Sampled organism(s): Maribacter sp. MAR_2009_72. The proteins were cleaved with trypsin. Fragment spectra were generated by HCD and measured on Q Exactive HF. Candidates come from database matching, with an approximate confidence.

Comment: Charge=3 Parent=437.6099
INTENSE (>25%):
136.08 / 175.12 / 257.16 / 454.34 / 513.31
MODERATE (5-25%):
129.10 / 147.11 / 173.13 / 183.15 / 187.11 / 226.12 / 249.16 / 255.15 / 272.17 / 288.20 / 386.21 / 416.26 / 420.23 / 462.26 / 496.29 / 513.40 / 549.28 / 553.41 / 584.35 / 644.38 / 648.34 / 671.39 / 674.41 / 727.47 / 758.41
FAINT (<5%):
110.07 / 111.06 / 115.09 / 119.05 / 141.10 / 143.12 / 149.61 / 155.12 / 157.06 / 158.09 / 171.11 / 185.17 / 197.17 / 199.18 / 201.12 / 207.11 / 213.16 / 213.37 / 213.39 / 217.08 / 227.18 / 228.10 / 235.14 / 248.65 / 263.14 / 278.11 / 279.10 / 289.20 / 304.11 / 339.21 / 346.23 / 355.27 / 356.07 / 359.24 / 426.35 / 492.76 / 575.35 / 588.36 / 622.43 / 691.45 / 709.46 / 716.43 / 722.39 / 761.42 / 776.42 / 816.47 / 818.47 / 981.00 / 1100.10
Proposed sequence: KIIVVSSAPQIR, very strong, 99%
Modified residues: none; Molecular formula: C59H107N17O16; Theoretical neutral mass: 1309.8082 Da; Mass error: -0.2 ppm; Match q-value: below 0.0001; Measured neutral mass: 1309.808 Da; Order not shown by the fragments: K1-I3
Peaks accounted for: y1-NH3 158.09, y1 175.12, internal IV-CO 185.17, internal VS 187.11, internal II-CO 199.18, internal IV 213.16, internal PQ 226.12, internal II 227.18, y4-NH3^2 248.65, y4^2 257.16, y2 288.20, b3 355.27, y3 416.26, a4 426.35, b4 454.34, y4-NH3 496.29, y4 513.31, b5 553.41, y5 584.35, b6-H2O 622.43, y6 671.39, b7-H2O 709.46, b7 727.47, y7 758.41